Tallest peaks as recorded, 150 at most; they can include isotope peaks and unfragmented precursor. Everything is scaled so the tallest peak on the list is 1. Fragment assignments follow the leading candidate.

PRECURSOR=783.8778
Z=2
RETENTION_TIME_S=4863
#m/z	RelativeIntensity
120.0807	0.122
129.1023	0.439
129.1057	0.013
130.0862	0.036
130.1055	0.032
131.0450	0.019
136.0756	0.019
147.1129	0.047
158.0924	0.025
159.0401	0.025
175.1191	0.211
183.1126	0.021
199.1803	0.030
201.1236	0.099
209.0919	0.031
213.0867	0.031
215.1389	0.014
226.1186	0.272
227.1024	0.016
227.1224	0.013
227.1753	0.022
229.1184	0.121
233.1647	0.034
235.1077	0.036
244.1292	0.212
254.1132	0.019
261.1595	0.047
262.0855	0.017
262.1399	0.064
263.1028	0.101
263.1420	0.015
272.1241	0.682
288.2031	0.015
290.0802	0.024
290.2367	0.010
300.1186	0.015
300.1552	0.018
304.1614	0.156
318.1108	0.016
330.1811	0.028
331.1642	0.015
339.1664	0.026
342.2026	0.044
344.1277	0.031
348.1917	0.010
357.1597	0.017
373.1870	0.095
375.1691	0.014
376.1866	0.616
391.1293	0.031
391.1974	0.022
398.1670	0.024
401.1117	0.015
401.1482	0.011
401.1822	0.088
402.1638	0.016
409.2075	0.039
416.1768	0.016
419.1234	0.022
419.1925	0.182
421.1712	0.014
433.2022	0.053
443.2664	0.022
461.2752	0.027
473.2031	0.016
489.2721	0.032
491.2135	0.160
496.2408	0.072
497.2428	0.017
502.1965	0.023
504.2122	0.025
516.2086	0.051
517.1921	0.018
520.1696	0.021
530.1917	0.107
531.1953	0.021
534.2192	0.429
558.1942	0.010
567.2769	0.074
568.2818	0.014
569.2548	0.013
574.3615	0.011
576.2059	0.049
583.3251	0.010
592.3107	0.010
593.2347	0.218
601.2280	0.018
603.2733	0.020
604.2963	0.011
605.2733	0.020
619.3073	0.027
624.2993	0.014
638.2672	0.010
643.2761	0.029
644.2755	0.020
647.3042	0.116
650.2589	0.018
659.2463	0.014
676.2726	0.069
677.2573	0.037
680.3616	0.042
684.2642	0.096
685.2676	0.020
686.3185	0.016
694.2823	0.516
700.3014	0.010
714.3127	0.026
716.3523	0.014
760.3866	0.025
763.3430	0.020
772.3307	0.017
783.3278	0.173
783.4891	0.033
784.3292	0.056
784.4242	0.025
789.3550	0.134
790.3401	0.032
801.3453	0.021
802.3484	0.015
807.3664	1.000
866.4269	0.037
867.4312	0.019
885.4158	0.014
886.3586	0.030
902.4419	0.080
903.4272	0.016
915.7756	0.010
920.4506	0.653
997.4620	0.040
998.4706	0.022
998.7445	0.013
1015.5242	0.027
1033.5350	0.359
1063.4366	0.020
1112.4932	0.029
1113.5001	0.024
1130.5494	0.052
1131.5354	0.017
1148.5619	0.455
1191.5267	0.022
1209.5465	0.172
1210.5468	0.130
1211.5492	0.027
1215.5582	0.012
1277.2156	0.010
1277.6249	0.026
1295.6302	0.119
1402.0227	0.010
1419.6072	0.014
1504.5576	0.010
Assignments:
175.1191,y1
304.1614,y2
433.2022,y3
593.2347,y4
694.2823,y5
807.3664,y6
920.4506,y7
1033.5350,y8
1148.5619,y9
1295.6302,y10
159.0401,b1
272.1241,b2
419.1925,b3
534.2192,b4
647.3042,b5
760.3866,b6
158.0924,y1-NH3
416.1768,y3-NH3
576.2059,y4-NH3
676.2726,y5-H2O
677.2573,y5-NH3
789.3550,y6-H2O
790.3401,y6-NH3
902.4419,y7-H2O
903.4272,y7-NH3
1015.5242,y8-H2O
1130.5494,y9-H2O
1131.5354,y9-NH3
1277.6249,y10-H2O
254.1132,b2-H2O
401.1822,b3-H2O
516.2086,b4-H2O
131.0450,a1
244.1292,a2
391.1974,a3
619.3073,a5
199.1803,internal-LI-CO
201.1236,internal-DL-CO
215.1389,internal-LT
227.1753,internal-LI
229.1184,internal-DL
233.1647,internal-LF-CO
235.1077,internal-FD-CO
261.1595,internal-LF
262.0855,internal-TC(cam)
263.1028,internal-FD
290.0802,internal-C(cam)E
342.2026,internal-DLI
357.1597,internal-LTC(cam)-H2O
375.1691,internal-LTC(cam)
376.1866,internal-LFD
391.1293,internal-TC(cam)E
401.1117,internal-C(cam)EE-H2O
419.1234,internal-C(cam)EE
489.2721,internal-LFDL
504.2122,internal-LTC(cam)E
520.1696,internal-TC(cam)EE
120.0807,imm. F
ID: (carb)-DLFDLILTC(cam)EER
How sure: very strong, 99%
Modifications: carbamylation on the N-terminus and carbamidomethylation on C9; Chemical formula: C67H107N17O24S; Calculated monoisotopic mass: 1565.7396 Da; Precursor error: +0.9 ppm; Intensity explained: 69%; Source protein: RNA polymerase II subunit A C-terminal domain phosphatase SSU72 (SSU72, Q9NP77); Position in protein: 103-114; Stretches of unproven order: none

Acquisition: The sample analysed here came from Homo sapiens. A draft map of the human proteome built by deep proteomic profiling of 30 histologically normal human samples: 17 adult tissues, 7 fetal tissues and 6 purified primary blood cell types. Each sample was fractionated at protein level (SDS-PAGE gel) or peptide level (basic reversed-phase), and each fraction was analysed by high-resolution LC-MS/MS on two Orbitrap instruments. The sample: clinical group: histologically normal; time: adult; material: CD4+ T cells; extract: basic reversed-phase peptide fractionation; method: basic reversed-phase fractionation, LTQ Orbitrap Elite; fraction: 19. The enzyme used for digestion was trypsin. The technique used to fragment the peptides was HCD.